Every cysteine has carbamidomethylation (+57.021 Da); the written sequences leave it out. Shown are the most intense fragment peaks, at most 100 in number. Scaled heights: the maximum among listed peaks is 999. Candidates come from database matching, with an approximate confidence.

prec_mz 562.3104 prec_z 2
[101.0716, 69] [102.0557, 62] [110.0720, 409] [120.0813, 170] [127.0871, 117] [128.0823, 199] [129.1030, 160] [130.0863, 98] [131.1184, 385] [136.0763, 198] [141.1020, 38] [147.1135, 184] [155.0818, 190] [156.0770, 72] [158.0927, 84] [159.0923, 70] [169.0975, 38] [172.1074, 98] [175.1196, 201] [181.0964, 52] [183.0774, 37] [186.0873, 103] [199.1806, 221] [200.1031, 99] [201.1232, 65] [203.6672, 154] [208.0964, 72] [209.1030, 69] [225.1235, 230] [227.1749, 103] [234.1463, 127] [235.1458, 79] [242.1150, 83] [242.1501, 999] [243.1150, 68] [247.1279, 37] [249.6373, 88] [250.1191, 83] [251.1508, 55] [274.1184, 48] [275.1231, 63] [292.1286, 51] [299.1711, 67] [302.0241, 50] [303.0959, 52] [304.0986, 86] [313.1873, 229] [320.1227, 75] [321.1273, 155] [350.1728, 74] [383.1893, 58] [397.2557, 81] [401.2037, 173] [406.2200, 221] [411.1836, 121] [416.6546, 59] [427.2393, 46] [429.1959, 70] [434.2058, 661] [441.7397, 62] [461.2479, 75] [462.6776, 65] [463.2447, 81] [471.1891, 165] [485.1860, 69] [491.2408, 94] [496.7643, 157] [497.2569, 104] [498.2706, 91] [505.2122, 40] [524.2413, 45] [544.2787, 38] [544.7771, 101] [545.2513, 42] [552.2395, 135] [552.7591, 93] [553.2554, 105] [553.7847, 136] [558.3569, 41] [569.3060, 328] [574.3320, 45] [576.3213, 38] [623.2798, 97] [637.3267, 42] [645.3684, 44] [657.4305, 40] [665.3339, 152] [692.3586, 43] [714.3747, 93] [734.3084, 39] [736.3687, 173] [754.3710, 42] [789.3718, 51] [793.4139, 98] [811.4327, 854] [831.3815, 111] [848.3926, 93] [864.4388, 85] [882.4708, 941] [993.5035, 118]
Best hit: IQAPSETHIK, confident, 99%
Modified residues: none | Monoisotopic mass: 1122.6033 Da | Precursor error: +2.6 ppm | Bond coverage: 5 of 9 | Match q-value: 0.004 | Protein: Titin (TTN, Q8WZ42) | Neutral mass: 1122.606 Da | Termini: one end was not made by the enzyme | Order not fixed by the main ion series: I1-Q2, S5-T7, H8-I9
Fragment ions:
ion	m/z
b2	242.1501
y8	882.4708
y7	811.4327
immonium H	110.0720
b2-NH3	225.1235
b3	313.1873
y7++	406.2200
y1	147.1135
y1-H2O	129.1030
y9-H2O++	496.7643
int. PSETH	552.2395
y9-NH3	993.5035
y9-NH3++	497.2569
y7-H2O	793.4139
y1-NH3	130.0863
y6	714.3747
y3	397.2557
immonium Q	101.0716
y8++	441.7397
immonium E	102.0557

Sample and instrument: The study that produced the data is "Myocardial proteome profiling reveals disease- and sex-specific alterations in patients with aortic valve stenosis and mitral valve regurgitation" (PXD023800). Organism of origin: Homo sapiens. Conditions of this sample: run type: pooled QC; method: Q Exactive HF-X, label-free data-dependent acquisition, unfractionated. The digesting enzyme was trypsin. The fragments were produced by HCD.